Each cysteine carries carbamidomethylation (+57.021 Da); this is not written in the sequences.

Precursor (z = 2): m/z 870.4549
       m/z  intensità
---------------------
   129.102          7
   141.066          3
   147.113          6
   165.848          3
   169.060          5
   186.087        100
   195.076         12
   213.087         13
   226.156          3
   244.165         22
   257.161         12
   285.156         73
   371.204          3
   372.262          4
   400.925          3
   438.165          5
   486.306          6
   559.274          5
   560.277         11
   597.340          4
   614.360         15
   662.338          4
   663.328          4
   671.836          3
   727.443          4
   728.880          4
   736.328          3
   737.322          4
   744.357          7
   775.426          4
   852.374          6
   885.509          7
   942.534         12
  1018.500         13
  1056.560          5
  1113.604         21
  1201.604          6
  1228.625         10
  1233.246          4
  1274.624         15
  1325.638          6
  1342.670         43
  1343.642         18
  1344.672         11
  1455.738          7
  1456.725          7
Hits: {"ANVINDGNGSAIQNKPK": "99%"}
Mods: none | Elemental formula: C72H122N24O26 | Monoisotopic mass: 1738.8962 Da | Share of listed intensity explained: 69% | Protein: DinB family protein (PV946_10230, A0AAP3YEB3) | Protein positions: 56-72 | Species: Bacillus amyloliquefaciens | Measured neutral mass: 1738.895 Da | Cleavage: one end was not made by the enzyme
Interpreted peaks: 186.087 (b2) | 285.156 (b3) | 1342.670 (y13) | 244.165 (y2) | 1113.604 (y11) | 614.360 (y5) | 257.161 (a3) | 942.534 (y9) | 1228.625 (y12) | 885.509 (y8) | 129.102 (y1-18) | 1455.738 (y14) | 1325.638 (y13-17) | 147.113 (y1) | 486.306 (y4) | 169.060 (b2-17) | 663.328 (y13-17^2+) | 597.340 (y5-17) | 372.262 (y3) | 727.443 (y6) | 371.204 (int(QNK)) | 226.156 (y2-18) | 671.836 (y13^2+)

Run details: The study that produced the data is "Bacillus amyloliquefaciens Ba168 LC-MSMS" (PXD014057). Material from Bacillus amyloliquefaciens was analysed. Shotgun proteomic profiling of the secreted proteins of the biocontrol strain Bacillus amyloliquefaciens Ba168 to identify antimicrobial proteins active against apple blue mold (Penicillium expansum). A single culture supernatant protein sample was analysed; no comparative groups. Conditions of this sample: strain: Ba168 (CGMCC 6462); material: culture supernatant proteins; medium: inorganic nitrogen medium (glucose, ammonium sulfate); time: 72 h; extract: ammonium sulfate precipitate, tryptic digest. Protease used: trypsin. MS used: Q Exactive.